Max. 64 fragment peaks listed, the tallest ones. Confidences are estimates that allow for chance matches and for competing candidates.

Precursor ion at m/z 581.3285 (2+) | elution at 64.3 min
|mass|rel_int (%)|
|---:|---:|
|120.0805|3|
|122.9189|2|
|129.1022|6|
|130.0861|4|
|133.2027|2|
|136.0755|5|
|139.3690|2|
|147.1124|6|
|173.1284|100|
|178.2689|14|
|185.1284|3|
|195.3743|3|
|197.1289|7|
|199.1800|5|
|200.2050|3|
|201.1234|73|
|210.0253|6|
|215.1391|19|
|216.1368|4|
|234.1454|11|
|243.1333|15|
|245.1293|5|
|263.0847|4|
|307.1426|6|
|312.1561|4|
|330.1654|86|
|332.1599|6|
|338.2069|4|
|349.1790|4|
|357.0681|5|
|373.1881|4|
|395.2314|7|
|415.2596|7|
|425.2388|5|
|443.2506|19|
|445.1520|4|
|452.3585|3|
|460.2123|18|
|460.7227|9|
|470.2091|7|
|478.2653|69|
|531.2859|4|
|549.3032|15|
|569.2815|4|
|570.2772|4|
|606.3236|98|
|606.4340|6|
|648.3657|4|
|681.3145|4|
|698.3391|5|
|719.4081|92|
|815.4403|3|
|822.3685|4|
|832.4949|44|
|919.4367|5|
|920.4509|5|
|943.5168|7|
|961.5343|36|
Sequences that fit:
#1 SLEIIGAPFSK [0.99]
Precursor error: -1.4 ppm; Bond coverage: 8 of 10; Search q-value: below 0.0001; Measured neutral mass: 1160.642 Da
Matched peaks: {"147.11": "y1", "234.15": "y2", "478.27": "y4", "549.30": "y5", "606.32": "y6", "719.41": "y7", "832.49": "y8", "961.53": "y9", "201.12": "b2", "330.17": "b3", "443.25": "b4", "129.10": "y1-H2O", "130.09": "y1-NH3", "216.14": "y2-H2O", "943.52": "y9-H2O", "312.16": "b3-H2O", "425.24": "b4-H2O", "173.13": "a2", "215.14": "internal LE-CO", "243.13": "internal LE", "245.13": "internal PF", "332.16": "internal PFS", "373.19": "internal GAPF", "120.08": "F immonium"}

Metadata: The sample comes from Mus musculus. Conditions of this sample: material: liver; time: adult; extract: 80S ribosome (monosome) proteins. Enzyme: trypsin. Acquisition details: instrument Orbitrap Fusion Lumos, fragmentation HCD.